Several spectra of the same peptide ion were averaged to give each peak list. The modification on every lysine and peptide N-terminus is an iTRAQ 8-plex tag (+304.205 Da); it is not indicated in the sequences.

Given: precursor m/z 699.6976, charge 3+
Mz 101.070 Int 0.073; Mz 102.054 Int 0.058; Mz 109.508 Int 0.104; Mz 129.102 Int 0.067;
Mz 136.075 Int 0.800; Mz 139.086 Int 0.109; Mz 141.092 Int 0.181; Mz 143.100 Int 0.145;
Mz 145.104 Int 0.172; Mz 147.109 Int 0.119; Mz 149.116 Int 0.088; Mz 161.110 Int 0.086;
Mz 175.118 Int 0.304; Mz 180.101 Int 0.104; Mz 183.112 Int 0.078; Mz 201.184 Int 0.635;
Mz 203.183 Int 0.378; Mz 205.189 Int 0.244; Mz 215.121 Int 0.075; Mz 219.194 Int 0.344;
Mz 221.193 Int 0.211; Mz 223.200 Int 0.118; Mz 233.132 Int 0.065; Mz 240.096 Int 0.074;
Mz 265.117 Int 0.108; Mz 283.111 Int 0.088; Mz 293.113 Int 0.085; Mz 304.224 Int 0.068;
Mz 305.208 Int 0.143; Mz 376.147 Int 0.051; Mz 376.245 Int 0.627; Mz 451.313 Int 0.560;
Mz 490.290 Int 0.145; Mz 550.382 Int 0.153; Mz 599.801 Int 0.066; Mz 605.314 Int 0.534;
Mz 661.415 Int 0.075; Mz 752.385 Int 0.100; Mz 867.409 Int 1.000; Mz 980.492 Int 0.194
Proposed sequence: ANDFDLM(+15.99)YEQVK 99%
Mods: oxidation on M7; Backbone bonds with an ion: 8 of 11; Taxon: Arabidopsis thaliana
Interpreted peaks:
ion	m/z
imm Q	101.070
imm E	102.054
imm Y	136.075
internal YE-CO	265.117
internal YE	293.113
whole tag	305.208
internal DLM(+15.99)	376.147
b1	376.245
y1	451.313
b2	490.290
y2	550.382
b3	605.314
y3-NH3	661.415
b4	752.385
b5	867.409
b6	980.492

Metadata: Species sampled: Arabidopsis thaliana. These are HCD spectra.